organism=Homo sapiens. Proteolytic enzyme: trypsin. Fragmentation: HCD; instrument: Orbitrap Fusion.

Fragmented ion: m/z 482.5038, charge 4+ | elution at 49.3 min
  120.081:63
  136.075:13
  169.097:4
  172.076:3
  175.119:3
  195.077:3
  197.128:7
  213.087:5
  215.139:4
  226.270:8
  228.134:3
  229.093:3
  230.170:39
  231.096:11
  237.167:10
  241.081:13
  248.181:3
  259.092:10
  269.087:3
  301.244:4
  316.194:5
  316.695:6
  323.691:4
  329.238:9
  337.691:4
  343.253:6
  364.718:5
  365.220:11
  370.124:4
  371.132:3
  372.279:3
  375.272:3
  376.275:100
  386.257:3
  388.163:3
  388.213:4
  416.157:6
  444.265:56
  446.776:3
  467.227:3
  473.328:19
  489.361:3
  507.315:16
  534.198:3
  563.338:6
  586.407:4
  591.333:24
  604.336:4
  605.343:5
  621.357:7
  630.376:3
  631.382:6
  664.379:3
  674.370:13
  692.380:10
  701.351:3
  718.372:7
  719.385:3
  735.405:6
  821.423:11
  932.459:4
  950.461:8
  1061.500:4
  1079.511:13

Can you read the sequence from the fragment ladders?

The precursor appears at m/z 482.5038 with charge 4+; its neutral mass is 1925.986 Da.

y series, read from the C-terminus, beginning at water plus a proton (19.018):
y1 376.275: +357.257 = K(+229.16)
y2 507.315: +131.040 = M
y3 621.357: +114.042 = N
y4 735.405: +114.048 = N
Subtract the last y ion from the whole peptide (MH+): 1191.59 = unidentified residues

The b ladder begins at 1.007 (a proton) and is read from the N-terminus:
b1 329.238: +328.231 = V with the terminal +229.16
b2 444.265: +115.027 = D
b3 591.333: +147.068 = F
b4 692.380: +101.047 = T
b5 821.423: +129.043 = E
b6 950.461: +129.038 = E
b7 1079.511: +129.050 = E

Joining the ladders at b 1079.511 and y 735.405: 113.08 = L/I

Peptide matched to the spectrum: [+229.1629]-VDFTEEEINNMK[+229.1629], computed mass 1925.981 Da. Note that the steps do not separate L from I.

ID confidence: very high
Annotation:
immonium F: 120.081
int TE-H2O: 213.087
int IN: 228.134
int NN: 229.093
intact tag: 230.170
int TE: 231.096
int EE-H2O: 241.081
int EE: 259.092
a1+: 301.244
b1+: 329.238
y1+: 376.275
b2+: 444.265
y2+: 507.315
a3+: 563.338
b3+: 591.333
y3-NH3+: 604.336
y3+: 621.357
b4-H2O+: 674.370
b4+: 692.380
y4-NH3+: 718.372
y4+: 735.405
b5+: 821.423
b6-H2O+: 932.459
b6+: 950.461
b7-H2O+: 1061.500
b7+: 1079.511